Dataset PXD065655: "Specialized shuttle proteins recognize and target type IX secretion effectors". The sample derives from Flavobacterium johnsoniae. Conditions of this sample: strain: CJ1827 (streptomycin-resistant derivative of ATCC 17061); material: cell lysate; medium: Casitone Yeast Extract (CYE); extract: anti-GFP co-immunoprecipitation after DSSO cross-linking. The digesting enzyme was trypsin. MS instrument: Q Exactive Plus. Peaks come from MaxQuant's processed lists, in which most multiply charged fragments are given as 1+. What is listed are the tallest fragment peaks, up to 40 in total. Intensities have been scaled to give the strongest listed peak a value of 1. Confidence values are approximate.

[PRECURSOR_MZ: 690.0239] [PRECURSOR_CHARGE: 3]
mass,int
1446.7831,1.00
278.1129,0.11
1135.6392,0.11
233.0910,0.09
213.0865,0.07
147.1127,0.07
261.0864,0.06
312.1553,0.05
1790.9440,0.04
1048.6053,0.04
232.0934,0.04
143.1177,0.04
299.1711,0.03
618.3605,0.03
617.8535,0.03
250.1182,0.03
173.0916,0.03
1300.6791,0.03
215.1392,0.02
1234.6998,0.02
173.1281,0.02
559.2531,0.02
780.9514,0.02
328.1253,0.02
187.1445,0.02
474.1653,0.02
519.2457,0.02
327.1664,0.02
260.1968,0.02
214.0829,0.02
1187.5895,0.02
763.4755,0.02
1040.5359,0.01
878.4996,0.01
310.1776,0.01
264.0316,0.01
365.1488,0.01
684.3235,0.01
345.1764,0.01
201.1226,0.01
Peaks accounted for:
147.1127	y1
173.1281	SI-CO internal
201.1226	SI internal
213.0865	PD internal
214.0829	SGS-H2O internal
232.0934	SGS internal
250.1182	a2
260.1968	y2
261.0864	b2-NH3
278.1129	b2
312.1553	PDV internal
345.1764	SGSI internal
365.1488	b3
617.8535	y11++
618.3605	y11++ isotope
763.4755	y6
878.4996	y7
1048.6053	y9
1135.6392	y10
1234.6998	y11
1446.7831	y13
1790.9440	y17
Proposed sequence: YNSGSIPDVSGLDKVEFLK 99%
Error: -1.2 ppm
Share of listed intensity explained: 81%
Precursor neutral mass: 2067.050 Da
Order not fixed by the main ion series: Y1-N2, G4-I6, P7-D8, G11-L12, K14-F17